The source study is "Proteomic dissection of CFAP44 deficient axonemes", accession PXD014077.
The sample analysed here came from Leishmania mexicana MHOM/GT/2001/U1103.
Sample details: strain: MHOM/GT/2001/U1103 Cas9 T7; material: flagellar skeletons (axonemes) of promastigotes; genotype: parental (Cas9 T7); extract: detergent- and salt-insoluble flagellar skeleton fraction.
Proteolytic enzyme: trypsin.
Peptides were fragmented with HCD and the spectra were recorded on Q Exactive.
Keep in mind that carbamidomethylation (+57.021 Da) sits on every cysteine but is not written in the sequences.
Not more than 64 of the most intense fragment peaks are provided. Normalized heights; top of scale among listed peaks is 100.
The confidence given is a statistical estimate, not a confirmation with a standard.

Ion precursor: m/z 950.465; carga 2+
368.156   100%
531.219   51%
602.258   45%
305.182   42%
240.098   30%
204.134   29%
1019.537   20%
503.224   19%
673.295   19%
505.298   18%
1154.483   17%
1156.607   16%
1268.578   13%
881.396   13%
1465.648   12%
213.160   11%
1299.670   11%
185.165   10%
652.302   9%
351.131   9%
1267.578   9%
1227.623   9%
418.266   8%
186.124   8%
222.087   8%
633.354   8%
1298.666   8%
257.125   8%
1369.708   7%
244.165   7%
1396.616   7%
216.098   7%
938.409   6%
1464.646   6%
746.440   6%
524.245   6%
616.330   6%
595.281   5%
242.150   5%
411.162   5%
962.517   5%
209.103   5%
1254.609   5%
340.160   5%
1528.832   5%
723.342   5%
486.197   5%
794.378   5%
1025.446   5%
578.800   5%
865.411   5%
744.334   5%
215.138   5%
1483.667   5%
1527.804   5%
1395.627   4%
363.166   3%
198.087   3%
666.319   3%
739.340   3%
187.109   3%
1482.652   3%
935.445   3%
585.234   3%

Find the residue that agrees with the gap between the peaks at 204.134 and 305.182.
Between the peaks lies a gap of 101.048, matching threonine (T), for which the residue mass is 101.048.

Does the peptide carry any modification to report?
Yep: cyclisation to pyroglutamate on the N-terminus.

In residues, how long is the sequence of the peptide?
It has 18 residues.

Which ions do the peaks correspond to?
204.134: y2, 305.182: y3, 418.266: y4, 505.298: y5, 633.354: y6, 746.440: y7, 962.517: y9, 1019.537: y10, 1156.607: y11, 578.800: y11++, 1227.623: y12, 1298.666: y13, 1369.708: y14, 240.098: b2, 368.156: b3, 531.219: b4, 602.258: b5, 673.295: b6, 744.334: b7, 881.396: b8, 938.409: b9, 1025.446: b10, 1154.483: b11, 1267.578: b12, 1395.627: b13, 1482.652: b14, 186.124: y2-H2O, 187.109: y2-NH3, 616.330: y6-NH3, 222.087: b2-H2O, 351.131: b3-NH3, 585.234: b5-NH3, 1464.646: b14-H2O, 1465.648: b14-NH3, 340.160: a3, 503.224: a4, 198.087: int QS-H2O, 209.103: int AH, 215.138: int LT, 216.098: int QS, 242.150: int LQ, 257.125: int QQ, 363.166: int QYA, 411.162: int HGSE, 1268.578: b12 isotope, 1299.670: y13 isotope, 1483.667: b14 isotope

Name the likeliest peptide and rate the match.
(-17.03)-QQQYAAAHGSELQSLTGK (near certain, 99%)

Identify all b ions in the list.
b2, b3, b4, b5, b6, b7, b8, b9, b10, b11, b12, b13 and b14.

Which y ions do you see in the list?
y2, y3, y4, y5, y6, y7, y9, y10, y11, y12, y13 and y14.